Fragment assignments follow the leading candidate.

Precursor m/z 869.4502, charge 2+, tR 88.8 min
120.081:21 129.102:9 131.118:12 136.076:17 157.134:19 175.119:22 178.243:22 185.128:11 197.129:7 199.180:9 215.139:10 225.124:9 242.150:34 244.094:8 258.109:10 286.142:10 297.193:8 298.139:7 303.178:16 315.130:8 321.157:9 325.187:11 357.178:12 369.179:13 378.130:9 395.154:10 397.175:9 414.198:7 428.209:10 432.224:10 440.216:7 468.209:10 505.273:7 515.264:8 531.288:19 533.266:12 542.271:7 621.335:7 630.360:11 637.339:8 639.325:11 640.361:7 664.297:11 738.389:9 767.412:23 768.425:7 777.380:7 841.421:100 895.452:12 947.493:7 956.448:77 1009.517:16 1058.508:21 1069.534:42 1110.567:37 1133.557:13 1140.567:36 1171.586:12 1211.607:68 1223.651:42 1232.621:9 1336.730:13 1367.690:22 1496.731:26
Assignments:
841.421 → y7
956.448 → y8
1211.607 → y11
1069.534 → y9
1140.567 → y10
242.150 → b2
1496.731 → y14
175.119 → y1
1367.690 → y13
120.081 → immonium F
157.134 → internal AL-CO
136.076 → immonium Y
357.178 → internal EGVA
185.128 → internal AL
258.109 → internal QE
286.142 → internal EGV
428.209 → b4
225.124 → b2-NH3
315.130 → internal QEG
621.335 → y5
414.198 → internal QEGV
Best candidate: IQEGVAALN(deam)GYGEIFR
Confidence in the match: 90%
Elemental formula: C78H120N20O25
Calculated mass: 1736.8733 Da
Share of listed intensity explained: 52%
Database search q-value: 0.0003
Observed mass: 1736.886 Da

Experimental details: Source organism: Moorella thermoacetica ATCC 39073. Conditions of this sample: strain: ATCC 39073. Enzyme: trypsin. MS/MS on Orbitrap Fusion Lumos, fragmentation by HCD.